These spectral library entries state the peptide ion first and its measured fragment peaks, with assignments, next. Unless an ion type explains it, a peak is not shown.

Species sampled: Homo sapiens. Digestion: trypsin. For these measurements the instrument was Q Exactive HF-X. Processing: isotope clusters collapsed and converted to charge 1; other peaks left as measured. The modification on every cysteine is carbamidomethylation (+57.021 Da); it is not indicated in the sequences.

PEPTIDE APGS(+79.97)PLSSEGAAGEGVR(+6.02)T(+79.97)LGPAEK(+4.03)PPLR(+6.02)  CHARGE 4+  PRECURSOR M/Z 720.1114
244.669 160 [y_4^2]
295.141 610 [b_4-H3PO4]
310.728 83 [y_5^2]
391.279 99 [y_3]
487.809 97 [y_9^2]
488.329 1000 [y_4]
620.451 132 [y_5]
672.279 89 [b_7-H2O]
749.493 129 [y_6]
759.060 90 [y_22^3]
793.957 143 [y_14^2]
820.534 86 [y_7]
865.403 108 [b_10-H3PO4]
873.529 214 [y_17-H3PO4^2]
909.044 103 [y_18-H3PO4^2]
917.583 233 [y_8]
922.511 195 [y_17^2]
936.450 89 [b_11-H3PO4]
963.379 325 [b_10]
986.552 116 [y_19^2]
1034.422 121 [b_11]
1617.970 161 [y_15-H3PO4]
1674.992 750 [y_16-H3PO4]
1746.039 150 [y_17-H3PO4]
1772.980 588 [y_16]
1862.888 292 [b_20-H3PO4]
2275.201 237 [y_22]
2387.343 567 [y_24-H3PO4]
2467.317 126 [y_24-H2O]
2554.349 276 [y_25-H3PO4]
2708.425 429 [y_27-H3PO4]
Estimated confidence: 95%

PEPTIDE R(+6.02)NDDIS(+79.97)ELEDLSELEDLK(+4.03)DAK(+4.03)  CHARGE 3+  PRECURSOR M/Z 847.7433
201.124 93 [int. LS]
222.175 217 [y_2]
337.202 97 [y_3]
358.162 109 [int. LED]
392.200 65 [b_3]
409.691 120 [b_7-H3PO4^2]
466.233 68 [b_8-H3PO4^2]
469.320 74 [y_4]
507.224 153 [b_4]
578.323 76 [y_10^2]
582.406 86 [y_5]
620.314 97 [b_5]
644.813 72 [b_11-H3PO4^2]
689.331 123 [b_6-H3PO4]
697.438 88 [y_6]
808.462 52 [y_7-H2O]
818.374 459 [b_7-H3PO4]
826.476 265 [y_7]
916.353 115 [b_7]
931.455 274 [b_8-H3PO4]
939.567 207 [y_8]
1029.435 116 [b_8]
1060.504 162 [b_9-H3PO4]
1068.608 246 [y_9]
1155.635 709 [y_10]
1158.493 96 [b_9]
1175.529 1000 [b_10-H3PO4]
1273.507 351 [b_10]
1288.600 116 [b_11-H3PO4]
1375.653 89 [b_12-H3PO4]
1383.746 152 [y_12]
1386.596 51 [b_11]
1504.699 56 [b_13-H3PO4]
1512.785 81 [y_13]
2222.071 313 [b_19-H3PO4]
Estimated confidence: 99%

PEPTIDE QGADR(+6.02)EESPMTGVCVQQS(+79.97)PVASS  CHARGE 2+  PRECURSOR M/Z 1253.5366
268.165 164 [int. PVA]
364.126 155 [int. S(+79.97)PV]
460.241 583 [y_5]
529.262 176 [y_6-H3PO4]
657.325 124 [y_7-H3PO4]
775.331 193 [b_7-NH3]
792.356 412 [b_7]
861.383 144 [b_8-H2O]
862.365 643 [b_8-NH3]
879.391 591 [b_8]
883.366 117 [y_8]
1044.492 133 [y_10-H3PO4]
1090.458 317 [b_10-NH3]
1107.489 669 [b_10]
1189.530 179 [y_22^2]
1191.513 409 [b_11-NH3]
1204.556 225 [parent-H3PO4^2]
1208.531 248 [b_11]
1265.556 184 [b_12]
1347.597 994 [b_13-NH3]
1364.616 1000 [b_13]
1507.621 236 [b_14-NH3]
1524.659 236 [b_14]
1529.705 128 [y_15-H3PO4]
1595.728 230 [a_15]
1606.706 580 [b_15-NH3]
1623.708 352 [b_15]
1734.770 590 [b_16-NH3]
1751.776 757 [b_16]
1862.819 222 [b_17-NH3]
1879.843 224 [b_17]
1948.857 380 [b_18-H3PO4]
Estimated confidence: 99%

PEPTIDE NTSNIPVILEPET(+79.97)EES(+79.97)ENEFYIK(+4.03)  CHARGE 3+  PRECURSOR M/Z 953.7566
202.083 52 [int. SN]
216.099 224 [b_2]
227.104 83 [int. EP]
227.176 70 [int. IL]
243.135 52 [int. LE]
264.223 158 [y_2]
310.214 286 [int. IPV]
315.166 45 [int. SNI]
356.218 48 [int. ILE]
399.162 225 [b_4-H2O]
408.117 50 [int. PET(+79.97)]
416.218 43 [int. TSNI]
417.175 246 [b_4]
423.298 121 [int. IPVI]
427.284 212 [y_3]
502.264 95 [a_5]
512.249 76 [b_5-H2O]
513.232 141 [b_5-NH3]
530.260 530 [b_5]
552.342 371 [int. PVILE]
574.356 140 [y_4]
666.202 64 [int. PET(+79.97)EE]
709.362 68 [b_7-NH3]
726.376 121 [b_7]
817.440 95 [y_6]
822.448 84 [b_8-NH3]
839.474 177 [b_8]
946.476 59 [y_7]
1015.503 95 [y_8-H3PO4]
1064.564 41 [b_10-NH3]
1081.578 52 [b_10]
1113.481 115 [y_8]
1144.545 266 [y_9-H3PO4]
1273.595 86 [y_10-H3PO4]
1454.612 188 [y_11-H3PO4]
1680.699 1000 [y_13-H3PO4]
1778.668 65 [y_13]
2232.024 99 [y_18-H3PO4]
Estimated confidence: 99%

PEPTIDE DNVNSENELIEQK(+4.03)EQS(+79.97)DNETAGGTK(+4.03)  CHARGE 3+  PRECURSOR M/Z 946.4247
202.083 117 [a_2]
212.068 95 [b_2-H2O]
213.050 97 [b_2-NH3]
230.077 1000 [b_2]
301.150 54 [a_3]
309.206 49 [y_3]
312.120 49 [b_3-NH3]
329.146 133 [b_3]
366.229 146 [y_4]
426.161 48 [b_4-NH3]
437.268 68 [y_5]
538.316 105 [y_6]
781.400 120 [y_8]
885.328 50 [b_8-NH3]
896.433 79 [y_9]
902.362 65 [b_8]
911.917 93 [y_16^2]
919.479 96 [y_17-H3PO4^2]
965.438 52 [y_10-H3PO4]
1063.419 59 [y_10]
1093.504 57 [y_11-H3PO4]
1105.523 62 [y_20-H3PO4^2]
1145.533 155 [y_20-H2O^2]
1222.550 96 [y_12-H3PO4]
1246.048 48 [y_22-H2O^2]
1354.668 109 [y_13-H3PO4]
1452.653 121 [y_13]
1563.701 135 [y_14-NH3]
1611.767 282 [y_15-H3PO4]
1691.730 190 [y_15-H2O]
1709.744 102 [y_15]
1724.858 198 [y_16-H3PO4]
1935.917 98 [y_17]
1966.972 84 [y_18-H3PO4]
2064.968 78 [y_18]
2081.026 234 [y_19-H3PO4]
2179.009 194 [y_19]
2210.055 68 [y_20-H3PO4]
2492.118 240 [y_22-NH3]
2509.134 470 [y_22]
Estimated confidence: 99%